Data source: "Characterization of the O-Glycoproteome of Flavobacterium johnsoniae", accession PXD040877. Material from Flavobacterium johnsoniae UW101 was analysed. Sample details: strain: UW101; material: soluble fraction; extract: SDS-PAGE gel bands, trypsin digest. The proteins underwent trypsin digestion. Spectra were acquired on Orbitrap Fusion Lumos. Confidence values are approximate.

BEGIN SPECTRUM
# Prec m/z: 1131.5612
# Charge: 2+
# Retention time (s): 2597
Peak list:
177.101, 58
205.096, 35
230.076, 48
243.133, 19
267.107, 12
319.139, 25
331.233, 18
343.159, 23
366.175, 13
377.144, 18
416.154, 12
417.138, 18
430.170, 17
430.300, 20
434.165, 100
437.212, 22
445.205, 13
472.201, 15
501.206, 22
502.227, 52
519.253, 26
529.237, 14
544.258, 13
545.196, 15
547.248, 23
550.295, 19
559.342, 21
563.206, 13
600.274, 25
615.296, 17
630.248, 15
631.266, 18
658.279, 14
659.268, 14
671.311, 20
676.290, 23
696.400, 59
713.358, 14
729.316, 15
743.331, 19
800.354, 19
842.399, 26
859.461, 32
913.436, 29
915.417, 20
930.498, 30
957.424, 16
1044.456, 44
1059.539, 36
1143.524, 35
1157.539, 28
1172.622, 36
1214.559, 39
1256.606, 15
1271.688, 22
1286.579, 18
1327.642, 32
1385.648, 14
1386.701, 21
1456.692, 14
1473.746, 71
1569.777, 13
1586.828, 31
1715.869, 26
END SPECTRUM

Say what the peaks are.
{"a2": 177.101, "b2": 205.096, "int. ND": 230.076, "int. IE": 243.133, "int. HE": 267.107, "b3": 319.139, "y3": 331.233, "int. NDI": 343.159, "int. HEV": 366.175, "int. FND": 377.144, "b4-H2O": 416.154, "b4-NH3": 417.138, "int. YHE": 430.170, "y4": 430.300, "b4": 434.165, "int. HEVA": 437.212, "int. NDIE": 472.201, "int. EAYH": 501.206, "a5": 519.253, "b5-H2O": 529.237, "b5": 547.248, "y5": 559.342, "b6-H2O": 658.279, "b6-NH3": 659.268, "b6": 676.290, "y6": 696.400, "y7": 859.461, "y8": 930.498, "y9": 1059.539, "y10": 1172.622, "y11": 1271.688, "b13-H2O": 1385.648, "y13": 1473.746, "y14": 1586.828, "y15": 1715.869}

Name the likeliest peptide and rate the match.
GFNDIEISDVIEAYHEVAIK
ID confidence: almost certain, 99%

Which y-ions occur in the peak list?
y3, y4, y5, y6, y7, y8, y9, y10, y11, y13, y14 and y15.